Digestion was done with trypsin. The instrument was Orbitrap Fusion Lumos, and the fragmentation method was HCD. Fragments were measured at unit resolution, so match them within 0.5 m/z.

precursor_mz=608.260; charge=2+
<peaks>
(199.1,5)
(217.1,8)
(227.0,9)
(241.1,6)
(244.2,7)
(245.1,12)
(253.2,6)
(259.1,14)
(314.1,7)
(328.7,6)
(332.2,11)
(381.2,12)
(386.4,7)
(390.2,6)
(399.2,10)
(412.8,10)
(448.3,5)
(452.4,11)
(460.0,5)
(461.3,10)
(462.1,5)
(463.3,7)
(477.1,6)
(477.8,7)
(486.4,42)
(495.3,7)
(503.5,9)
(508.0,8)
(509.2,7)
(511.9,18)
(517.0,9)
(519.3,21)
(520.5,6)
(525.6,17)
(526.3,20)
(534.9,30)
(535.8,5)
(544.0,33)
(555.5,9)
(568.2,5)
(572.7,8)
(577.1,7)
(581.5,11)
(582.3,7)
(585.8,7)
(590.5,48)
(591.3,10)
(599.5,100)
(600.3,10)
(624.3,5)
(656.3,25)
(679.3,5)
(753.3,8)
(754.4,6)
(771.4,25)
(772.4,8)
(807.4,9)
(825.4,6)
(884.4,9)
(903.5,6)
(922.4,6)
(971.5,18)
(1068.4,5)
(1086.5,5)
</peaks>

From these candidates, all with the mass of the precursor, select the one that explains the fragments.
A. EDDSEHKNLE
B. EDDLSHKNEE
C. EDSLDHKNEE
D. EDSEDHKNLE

Choice C (EDSLDHKNEE). Match counts for b and y ions: 9 for A, 12 for B, 16 for C and 12 for D.

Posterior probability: 0.99
Fragment matches:
a2+: 217.1
b2-H2O+: 227.0
b2+: 245.1
y2-H2O+: 259.1
b3-H2O+: 314.1
y5++: 328.7
b3+: 332.2
y6++: 386.4
y8++: 486.4
y4+: 519.3
y4+ isotope: 520.5
b9++ or y9-H2O++: 534.9
y9++: 544.0
precursor-H2O++: 599.5
y5+: 656.3
b6-H2O+: 679.3
y6-H2O+: 753.3
y6+: 771.4
y6+ isotope: 772.4
b7-H2O+: 807.4
b7+: 825.4
y7+: 884.4
b8-NH3+: 922.4
y8+: 971.5
y9+: 1086.5